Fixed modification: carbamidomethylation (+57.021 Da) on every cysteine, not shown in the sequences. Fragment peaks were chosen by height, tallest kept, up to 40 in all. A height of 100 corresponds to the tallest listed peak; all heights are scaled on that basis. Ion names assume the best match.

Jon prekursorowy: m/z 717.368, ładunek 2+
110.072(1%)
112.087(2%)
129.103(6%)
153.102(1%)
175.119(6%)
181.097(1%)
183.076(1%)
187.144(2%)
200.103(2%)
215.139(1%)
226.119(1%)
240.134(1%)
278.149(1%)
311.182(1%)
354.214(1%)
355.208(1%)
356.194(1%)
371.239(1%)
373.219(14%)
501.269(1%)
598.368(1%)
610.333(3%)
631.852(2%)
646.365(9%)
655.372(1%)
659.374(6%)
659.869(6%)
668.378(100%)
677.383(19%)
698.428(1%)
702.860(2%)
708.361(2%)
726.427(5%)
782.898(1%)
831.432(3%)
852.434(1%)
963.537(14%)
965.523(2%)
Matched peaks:
175.119,y1+ +R
373.219,y3+ +PT
215.139,b2+ +TL
371.239,b3+ +R
598.368,b5+ +LN
726.427,b6+ +Q
355.208,y3-H2O+
356.194,y3-NH3+
610.333,y6-H3PO4+
852.434,y8-H3PO4+
965.523,y9-H3PO4+
354.214,b3-NH3+
963.537,b9-H3PO4+
187.144,a2+
698.428,a6+
668.378,precursor-H3PO4++
708.361,precursor-H2O++
226.119,internal QP
112.087,immonium R-NH3
Potential peptides:
1. TLRLNQPGT[Phospho]PTR: 0.99
Modifications: phosphorylation on T9 | Formula: C57H101N20O21P | Calculated mass: 1432.7188 Da | Matched intensity: 71% | Bond coverage: 6 of 11 | Source protein: Dual specificity mitogen-activated protein kinase kinase 2 (MAP2K2, P36507) | Species: Homo sapiens | Neutral mass: 1432.721 Da | Residues the ladder does not order: T1-L2, L4-N5, P7-T9, P10-T11

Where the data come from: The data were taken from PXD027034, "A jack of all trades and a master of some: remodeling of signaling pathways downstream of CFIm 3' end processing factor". Sample from Homo sapiens. Source instrument: Q Exactive HF.